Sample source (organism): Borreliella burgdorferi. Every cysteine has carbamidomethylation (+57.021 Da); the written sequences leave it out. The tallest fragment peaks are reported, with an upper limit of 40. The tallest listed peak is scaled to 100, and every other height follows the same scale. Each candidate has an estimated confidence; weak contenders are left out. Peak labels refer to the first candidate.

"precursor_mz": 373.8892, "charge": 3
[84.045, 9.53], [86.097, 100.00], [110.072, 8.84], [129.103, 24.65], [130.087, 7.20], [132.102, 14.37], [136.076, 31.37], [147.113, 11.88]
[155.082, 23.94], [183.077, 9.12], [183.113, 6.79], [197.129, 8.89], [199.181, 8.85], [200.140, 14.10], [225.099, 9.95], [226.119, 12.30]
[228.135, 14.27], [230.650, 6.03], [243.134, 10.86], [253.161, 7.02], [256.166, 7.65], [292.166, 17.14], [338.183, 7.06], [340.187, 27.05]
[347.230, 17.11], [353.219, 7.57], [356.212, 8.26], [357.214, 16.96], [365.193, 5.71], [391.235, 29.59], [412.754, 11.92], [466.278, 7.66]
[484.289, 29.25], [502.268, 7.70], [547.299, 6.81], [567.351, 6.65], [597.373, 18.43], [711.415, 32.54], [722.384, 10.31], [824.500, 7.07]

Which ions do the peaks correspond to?
y1 +K 147.11; y3 +SL 347.23; y4 +H 484.29; y5 +I 597.37; y6 +N 711.42; y6 2+ 356.21; y7 +L 824.50; y7 2+ 412.75; b2 +(pyro)-EA 183.08; y1-H2O 129.10; y1-NH3 130.09; y4-H2O 466.28; b4-H2O 391.24; a1 84.05; a2 155.08; int LN-CO 200.14; int HS 225.10; int LN 228.14; int IHS 338.18; int NIH 365.19; imm(L/I) 86.10; imm(H) 110.07

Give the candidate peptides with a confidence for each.
1) (pyro)-EAILNIHSLK (confident)

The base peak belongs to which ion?
The signal at m/z 86.097 corresponds to imm(L/I), namely the immonium ion of leucine or isoleucine.

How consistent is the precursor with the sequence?
The computed m/z is 373.8889; the error is therefore +0.9 ppm.